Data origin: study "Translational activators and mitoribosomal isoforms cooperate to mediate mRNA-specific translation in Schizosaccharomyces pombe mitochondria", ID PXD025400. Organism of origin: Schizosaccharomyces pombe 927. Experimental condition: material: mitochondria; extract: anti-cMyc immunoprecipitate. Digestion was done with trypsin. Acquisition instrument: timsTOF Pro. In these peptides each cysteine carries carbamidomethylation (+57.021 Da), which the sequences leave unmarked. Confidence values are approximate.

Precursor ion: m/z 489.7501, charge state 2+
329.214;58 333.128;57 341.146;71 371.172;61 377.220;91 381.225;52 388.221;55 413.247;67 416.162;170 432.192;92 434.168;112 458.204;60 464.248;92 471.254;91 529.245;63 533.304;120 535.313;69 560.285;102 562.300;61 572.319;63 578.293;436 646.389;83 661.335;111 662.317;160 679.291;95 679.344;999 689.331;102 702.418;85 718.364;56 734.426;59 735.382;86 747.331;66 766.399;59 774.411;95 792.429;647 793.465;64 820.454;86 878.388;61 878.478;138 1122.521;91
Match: GELTNSMVK (prob. 99%)
Modifications: none | Calculated monoisotopic mass: 977.4852 Da | Precursor error: +0.5 ppm | Bonds covered: 5 of 8 | Source protein: Glutathione hydrolase proenzyme 2 (ggt2, O14194) | Residues: 273-281 | Precursor neutral mass: 977.486 Da | Stretches of unproven order: G1-E2, M7-K9
Identified fragments:
ion	m/z
y3	377.220
y4	464.248
y5	578.293
y6	679.344
y7	792.429
y5-18	560.285
y6-18	661.335
y6-17	662.317
y7-18	774.411
internal-NSMV	432.192
internal-TNSM	434.168